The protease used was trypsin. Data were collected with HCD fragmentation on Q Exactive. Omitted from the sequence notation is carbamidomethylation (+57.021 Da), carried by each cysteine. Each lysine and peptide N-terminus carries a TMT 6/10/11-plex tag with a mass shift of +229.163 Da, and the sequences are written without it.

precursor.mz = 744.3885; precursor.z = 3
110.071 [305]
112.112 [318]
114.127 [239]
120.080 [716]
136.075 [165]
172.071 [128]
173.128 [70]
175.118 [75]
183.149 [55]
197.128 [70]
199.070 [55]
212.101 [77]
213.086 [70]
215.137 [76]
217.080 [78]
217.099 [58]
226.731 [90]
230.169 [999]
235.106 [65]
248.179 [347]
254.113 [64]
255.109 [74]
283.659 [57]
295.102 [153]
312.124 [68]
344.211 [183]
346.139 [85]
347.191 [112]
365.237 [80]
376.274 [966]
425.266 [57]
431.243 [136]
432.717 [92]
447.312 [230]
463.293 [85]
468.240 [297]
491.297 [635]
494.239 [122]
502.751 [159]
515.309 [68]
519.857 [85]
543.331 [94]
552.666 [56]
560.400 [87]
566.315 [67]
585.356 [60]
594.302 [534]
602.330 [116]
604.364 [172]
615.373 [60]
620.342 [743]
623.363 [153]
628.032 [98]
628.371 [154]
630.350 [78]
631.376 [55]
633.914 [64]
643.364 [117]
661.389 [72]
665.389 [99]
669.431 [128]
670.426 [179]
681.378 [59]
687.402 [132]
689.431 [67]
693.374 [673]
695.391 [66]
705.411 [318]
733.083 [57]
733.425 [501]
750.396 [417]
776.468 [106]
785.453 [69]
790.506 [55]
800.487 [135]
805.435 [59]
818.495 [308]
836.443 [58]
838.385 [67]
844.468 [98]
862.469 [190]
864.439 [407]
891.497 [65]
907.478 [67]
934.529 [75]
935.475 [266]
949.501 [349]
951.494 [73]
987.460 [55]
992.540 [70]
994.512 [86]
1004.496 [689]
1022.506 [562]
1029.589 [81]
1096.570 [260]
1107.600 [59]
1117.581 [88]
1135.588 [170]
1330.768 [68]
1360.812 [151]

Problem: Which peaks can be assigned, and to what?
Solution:
ion	m/z
y1 +K	376.274
y2 +D	491.297
y3 +E	620.342
y4 +L	733.425
y5 +E	862.469
y6 +S	949.501
y7 +F	1096.570
b1 +N	344.211
b2 +S	431.243
b3 +Y	594.302
b4 +V	693.374
b5 +G	750.396
b6 +N	864.439
b7 +A	935.475
b8 +S	1022.506
b9 +I	1135.588
y3-H2O	602.330
b8-H2O	1004.496
b9-H2O	1117.581
a3	566.315
a4	665.389
a6	836.443
a7	907.478
a8	994.512
a9	1107.600
int(GN)	172.071
int(SE-H2O)	199.070
int(SE)	217.080
int(FS-H2O)	217.099
int(FS)	235.106
imm. F	120.080
imm. Y	136.075
tag ion	230.169

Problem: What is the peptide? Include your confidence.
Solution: NSYVGNASIFSELEDK
Certainty: 99%

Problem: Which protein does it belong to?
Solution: Glycerol-3-phosphate acyltransferase, chloroplastic (ATS1, Q43307), residues 201 to 216 (shared; other genes: 2).